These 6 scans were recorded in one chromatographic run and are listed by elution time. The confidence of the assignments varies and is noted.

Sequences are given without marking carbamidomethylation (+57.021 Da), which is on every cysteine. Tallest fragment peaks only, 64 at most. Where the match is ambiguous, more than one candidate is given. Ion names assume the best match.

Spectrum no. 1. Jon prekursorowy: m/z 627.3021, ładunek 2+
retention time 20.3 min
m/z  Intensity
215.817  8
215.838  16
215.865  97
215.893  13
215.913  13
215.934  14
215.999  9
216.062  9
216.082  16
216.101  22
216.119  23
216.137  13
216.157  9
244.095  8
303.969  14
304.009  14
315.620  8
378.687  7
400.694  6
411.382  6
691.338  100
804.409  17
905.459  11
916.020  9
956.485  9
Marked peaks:
- y7, 691.338
- y8 +L, 804.409
- y9 +T, 905.459
- b3-H2O, 244.095
Candidates:
1) SSSSTLPSSASSR, 90%
Formula: C48H84N16O23
Precursor mass error: +0.1 ppm
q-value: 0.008
Protein match: Uncharacterized protein isoform X1 (LOC103909376, A0AC58I6Y9)
Residues whose order the peaks leave open: P7-R13

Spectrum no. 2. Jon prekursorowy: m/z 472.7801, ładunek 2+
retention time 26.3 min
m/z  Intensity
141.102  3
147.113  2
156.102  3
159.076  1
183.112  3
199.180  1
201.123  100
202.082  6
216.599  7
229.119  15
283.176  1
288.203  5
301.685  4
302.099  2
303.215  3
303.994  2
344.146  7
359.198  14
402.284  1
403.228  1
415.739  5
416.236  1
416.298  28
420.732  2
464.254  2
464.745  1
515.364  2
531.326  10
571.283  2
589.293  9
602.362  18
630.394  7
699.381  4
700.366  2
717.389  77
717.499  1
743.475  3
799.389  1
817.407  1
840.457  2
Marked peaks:
- y1 +K, 147.113
- y2 +R, 303.215
- y3 +V, 402.284
- y4 +I, 515.364
- y5 +D, 630.394
- y6 +I, 743.475
- b2 +SN, 202.082
Candidates:
1) SNIDIVRK, 90%
Formula: C40H73N13O13
Precursor mass error: +0.6 ppm
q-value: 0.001
Protein match: Aconitate hydratase, mitochondrial (aco2, Q6PEI6)
Residues whose order the peaks leave open: S1-N2
Further peaks fit a co-eluting peptide: DIDADIRK (2+), giving b2 229.119, b3 344.146, y3 416.298, y4 531.326, y5 602.362, y6 717.389, b7 799.389

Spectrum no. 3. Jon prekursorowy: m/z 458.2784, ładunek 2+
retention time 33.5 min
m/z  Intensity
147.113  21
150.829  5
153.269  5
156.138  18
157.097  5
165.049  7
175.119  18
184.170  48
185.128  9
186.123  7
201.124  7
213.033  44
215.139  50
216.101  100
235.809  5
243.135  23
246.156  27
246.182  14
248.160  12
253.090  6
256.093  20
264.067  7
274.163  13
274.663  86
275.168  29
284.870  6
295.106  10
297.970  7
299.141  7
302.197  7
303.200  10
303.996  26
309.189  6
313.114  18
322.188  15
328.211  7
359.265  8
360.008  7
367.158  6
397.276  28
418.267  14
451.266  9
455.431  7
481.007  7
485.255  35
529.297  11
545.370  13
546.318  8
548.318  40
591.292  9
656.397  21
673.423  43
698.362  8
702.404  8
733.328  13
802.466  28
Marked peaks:
- y1 +K, 147.113
- y2 +V, 246.182
- y3 +I, 359.265
- y5 +SV, 545.370
- y6 +Q, 673.423
- y7 +E, 802.466
- b2 +LE, 243.135
- y6-NH3, 656.397
- y6-H2O 2+, 328.211
- a2, 215.139
Candidates:
1) LEQSVIVK, 90%
Formula: C41H74N10O13
Precursor mass error: -1.6 ppm
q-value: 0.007
Protein match: peptidylprolyl isomerase (fkbp4, F8W2D1)
Residues whose order the peaks leave open: S4-V5

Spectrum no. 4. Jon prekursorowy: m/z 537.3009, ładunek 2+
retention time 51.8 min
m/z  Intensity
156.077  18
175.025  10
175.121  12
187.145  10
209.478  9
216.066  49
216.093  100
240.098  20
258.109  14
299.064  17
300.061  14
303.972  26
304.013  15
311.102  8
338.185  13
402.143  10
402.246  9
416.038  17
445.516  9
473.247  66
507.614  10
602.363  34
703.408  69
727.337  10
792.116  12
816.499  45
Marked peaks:
- y1 +R, 175.121
- y3 +NL, 402.246
- y5 +SL, 602.363
- y6 +T, 703.408
- y7 +I, 816.499
- b2 +EQ, 258.109
- b2-H2O, 240.098
Candidates:
1) EQITSLNLR, 95%
Formula: C45H80N14O16
Precursor mass error: -0.4 ppm
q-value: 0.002
Protein match: Rap1 GTPase-GDP dissociation stimulator 1-B (si:dkey-191g9.5, A0ACD6B6S8)
Residues whose order the peaks leave open: E1-Q2, S5-L6, N7-L8

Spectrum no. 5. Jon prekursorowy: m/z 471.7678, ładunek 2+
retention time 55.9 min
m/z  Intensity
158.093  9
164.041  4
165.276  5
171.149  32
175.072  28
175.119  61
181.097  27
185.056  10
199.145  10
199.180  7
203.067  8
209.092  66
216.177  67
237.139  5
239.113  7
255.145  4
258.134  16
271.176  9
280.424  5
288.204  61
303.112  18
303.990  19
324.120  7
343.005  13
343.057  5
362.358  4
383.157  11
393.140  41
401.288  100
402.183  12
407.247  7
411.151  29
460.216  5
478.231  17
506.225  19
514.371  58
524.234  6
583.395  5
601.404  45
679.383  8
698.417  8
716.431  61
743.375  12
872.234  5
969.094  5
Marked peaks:
- y1 +R, 175.119
- y2 +L, 288.204
- y3 +L, 401.288
- y4 +L, 514.371
- y5 +S, 601.404
- y6 +D, 716.431
- y7 2+ +P, 407.247
- y1-NH3, 158.093
- y2-NH3, 271.176
- y5-H2O, 583.395
- y6-H2O, 698.417
- b2-H2O, 209.092
- b3-H2O, 324.120
- b4-H2O, 411.151
- b5-H2O, 524.234
- int. DS-CO, 175.072
- int. DS-H2O, 185.056
- int. DS, 203.067
Candidates:
1) EPDSLLLR, 99%
Formula: C41H71N11O14
Precursor mass error: +3.0 ppm
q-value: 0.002
Protein match: Cellular retinaldehyde-binding protein a (rlbp1a, Q6PC74)
Residues whose order the peaks leave open: none

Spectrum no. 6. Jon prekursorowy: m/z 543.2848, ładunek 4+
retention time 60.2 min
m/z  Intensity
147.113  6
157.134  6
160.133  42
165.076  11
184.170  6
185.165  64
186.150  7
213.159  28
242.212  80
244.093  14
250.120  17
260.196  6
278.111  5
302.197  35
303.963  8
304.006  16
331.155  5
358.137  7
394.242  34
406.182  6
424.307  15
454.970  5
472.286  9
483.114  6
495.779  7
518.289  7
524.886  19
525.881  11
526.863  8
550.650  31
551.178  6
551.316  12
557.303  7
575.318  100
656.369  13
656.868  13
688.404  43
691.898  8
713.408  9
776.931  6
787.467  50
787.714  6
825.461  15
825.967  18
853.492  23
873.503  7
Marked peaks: no ion series assigned
Candidates: unknown

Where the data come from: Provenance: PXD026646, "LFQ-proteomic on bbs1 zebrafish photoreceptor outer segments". Organism: Danio rerio. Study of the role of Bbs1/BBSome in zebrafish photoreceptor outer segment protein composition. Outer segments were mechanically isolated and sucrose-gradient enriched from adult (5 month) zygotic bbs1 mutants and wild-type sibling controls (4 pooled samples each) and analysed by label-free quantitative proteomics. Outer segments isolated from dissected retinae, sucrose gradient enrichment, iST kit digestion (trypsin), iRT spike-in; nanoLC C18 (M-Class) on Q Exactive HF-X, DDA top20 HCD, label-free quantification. Digestion protease: trypsin. Fragmentation type: HCD.